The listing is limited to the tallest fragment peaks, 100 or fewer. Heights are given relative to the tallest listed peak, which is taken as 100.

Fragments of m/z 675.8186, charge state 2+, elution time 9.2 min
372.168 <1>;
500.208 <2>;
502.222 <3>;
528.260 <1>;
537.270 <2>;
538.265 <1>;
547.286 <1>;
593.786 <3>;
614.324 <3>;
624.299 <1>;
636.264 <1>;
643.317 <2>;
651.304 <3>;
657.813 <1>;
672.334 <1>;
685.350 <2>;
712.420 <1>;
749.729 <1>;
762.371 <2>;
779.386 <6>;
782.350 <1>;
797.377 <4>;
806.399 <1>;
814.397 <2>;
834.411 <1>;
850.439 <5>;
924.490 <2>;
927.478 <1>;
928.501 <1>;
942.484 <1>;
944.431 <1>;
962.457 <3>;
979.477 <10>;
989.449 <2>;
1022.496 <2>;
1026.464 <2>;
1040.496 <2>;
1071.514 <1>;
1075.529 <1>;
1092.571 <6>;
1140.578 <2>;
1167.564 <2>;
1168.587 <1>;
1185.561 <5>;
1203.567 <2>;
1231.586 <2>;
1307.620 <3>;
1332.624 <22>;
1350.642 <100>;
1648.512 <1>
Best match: EEIEAKNKENF (prob. 90%)
Calculated monoisotopic mass: 1349.6463 Da; Error: -17.5 ppm; Intensity explained: 71%; Species: Homo sapiens
Fragment matches: b3 372.168; y4 537.270; y9-NH3 2+ 538.265; y5 651.304; y6-NH3 762.371; y6 779.386; b7-NH3 797.377; b7 814.397; y7 850.439; b8-H2O 924.490; b8 942.484; y8-NH3 962.457; y8 979.477; b9 1071.514; y9-NH3 1075.529; y9 1092.571; b10-H2O 1167.564; b10-NH3 1168.587; b10 1185.561; y10-H2O 1203.567; prec 1350.642

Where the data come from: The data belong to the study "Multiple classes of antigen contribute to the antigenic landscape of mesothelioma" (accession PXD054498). This sample is of Homo sapiens origin. The study maps the HLA class I immunopeptidome of mesothelioma to find candidate vaccine antigens such as cancer-testis antigens, endogenous retrovirus peptides and modified peptides. This deposit holds four pleural effusion cell samples, one per patient with epithelioid mesothelioma, each analysed once; there is no control group. The sample: material: pleural effusion cells; clinical group: epithelioid malignant pleural mesothelioma; extract: HLA class I peptides (W6/32 immunoprecipitation). No protease step here; the peptides were measured undigested. The measurements were made on Bruker Daltonics timsTOF series.